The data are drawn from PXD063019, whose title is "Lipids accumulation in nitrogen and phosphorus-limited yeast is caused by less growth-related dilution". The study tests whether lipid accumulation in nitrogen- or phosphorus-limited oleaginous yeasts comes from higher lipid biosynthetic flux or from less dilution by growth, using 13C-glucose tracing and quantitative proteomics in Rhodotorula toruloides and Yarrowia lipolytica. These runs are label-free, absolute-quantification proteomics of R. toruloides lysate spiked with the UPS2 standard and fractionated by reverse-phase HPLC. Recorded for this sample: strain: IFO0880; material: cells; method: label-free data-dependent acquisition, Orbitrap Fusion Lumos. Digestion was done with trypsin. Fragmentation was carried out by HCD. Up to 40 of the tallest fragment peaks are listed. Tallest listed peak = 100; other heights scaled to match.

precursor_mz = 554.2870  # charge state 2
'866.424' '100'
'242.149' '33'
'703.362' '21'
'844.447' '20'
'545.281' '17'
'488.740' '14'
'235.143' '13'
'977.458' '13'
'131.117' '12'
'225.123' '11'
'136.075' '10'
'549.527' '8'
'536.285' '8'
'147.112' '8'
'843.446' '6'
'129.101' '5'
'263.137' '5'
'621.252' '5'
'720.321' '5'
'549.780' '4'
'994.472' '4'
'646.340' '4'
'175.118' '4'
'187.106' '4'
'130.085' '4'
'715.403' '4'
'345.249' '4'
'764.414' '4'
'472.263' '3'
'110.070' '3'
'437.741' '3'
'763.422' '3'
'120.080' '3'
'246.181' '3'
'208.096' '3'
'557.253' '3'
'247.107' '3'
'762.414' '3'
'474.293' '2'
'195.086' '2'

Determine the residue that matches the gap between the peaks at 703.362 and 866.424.
Between the peaks lies a gap of 163.062, matching tyrosine (Y), for which the residue mass is 163.063.

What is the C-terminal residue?
K, that is, lysine.

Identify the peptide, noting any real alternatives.
IQYGGDEVVK [99%]

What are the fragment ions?
* 129.101 = y1-18
* 130.085 = y1-17
* 136.075 = imm Y
* 147.112 = y1
* 225.123 = b2-17
* 242.149 = b2
* 246.181 = y2
* 345.249 = y3
* 474.293 = y4
* 488.740 = y9-18(2+)
* 545.281 = parent-18(2+)
* 646.340 = y6
* 703.362 = y7
* 866.424 = y8
* 977.458 = y9-17